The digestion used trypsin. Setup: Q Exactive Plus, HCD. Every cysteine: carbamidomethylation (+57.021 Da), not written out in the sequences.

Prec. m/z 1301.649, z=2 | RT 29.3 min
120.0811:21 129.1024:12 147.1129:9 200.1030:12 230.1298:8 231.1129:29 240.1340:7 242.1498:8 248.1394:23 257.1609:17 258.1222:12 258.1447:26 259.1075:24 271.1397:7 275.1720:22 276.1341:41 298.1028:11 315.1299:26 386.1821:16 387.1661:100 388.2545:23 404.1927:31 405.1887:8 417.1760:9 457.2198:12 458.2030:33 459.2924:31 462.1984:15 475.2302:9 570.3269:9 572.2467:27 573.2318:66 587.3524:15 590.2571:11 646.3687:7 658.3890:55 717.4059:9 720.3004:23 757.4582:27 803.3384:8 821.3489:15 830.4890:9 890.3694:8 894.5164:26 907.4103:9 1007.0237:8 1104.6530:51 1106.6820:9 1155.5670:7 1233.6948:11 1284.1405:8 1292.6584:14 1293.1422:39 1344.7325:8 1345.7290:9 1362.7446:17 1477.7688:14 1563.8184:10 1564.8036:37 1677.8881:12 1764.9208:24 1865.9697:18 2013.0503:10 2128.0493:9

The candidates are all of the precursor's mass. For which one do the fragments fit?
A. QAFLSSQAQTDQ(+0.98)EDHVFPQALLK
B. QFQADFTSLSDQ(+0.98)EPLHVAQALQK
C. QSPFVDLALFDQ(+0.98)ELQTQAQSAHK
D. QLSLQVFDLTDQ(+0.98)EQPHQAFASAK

Option B, QFQADFTSLSDQ(+0.98)EPLHVAQALQK.

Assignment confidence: almost certain
Fragment assignments: 387.1661 = b3-NH3, 573.2318 = b5-NH3, 658.3890 = y6, 1104.6530 = y10, 276.1341 = b2, 1293.1422 = prec-NH3 2+, 1564.8036 = y14, 458.2030 = b4-NH3, 404.1927 = b3, 459.2924 = y4, 572.2467 = b5-H2O, 757.4582 = y7, 315.1299 = int. QAD, 894.5164 = y8, 258.1447 = y2-NH3, 259.1075 = b2-NH3, 1764.9208 = y16, 720.3004 = b6-NH3, 248.1394 = a2, 388.2545 = y3, 275.1720 = y2, 120.0811 = F immonium, 1865.9697 = y17, 257.1609 = y2-H2O, 1362.7446 = y12, 386.1821 = b3-H2O, 587.3524 = y5, 462.1984 = int. FQAD, 821.3489 = b7-NH3, 1477.7688 = y13, 258.1222 = b2-H2O, 200.1030 = int. QA, 1677.8881 = y15, 457.2198 = b4-H2O, 129.1024 = y1-H2O, 590.2571 = b5, 1233.6948 = y11, 2013.0503 = y18, 147.1129 = y1, 570.3269 = y5-NH3, 1345.7290 = y12-H2O iso1, 475.2302 = b4, 2128.0493 = y19, 1344.7325 = y12-H2O, 242.1498 = int. LQ, 1007.0237 = y18 2+, 271.1397 = int. AQA, 646.3687 = int. PLHVAQ, 1155.5670 = b21-H2O 2+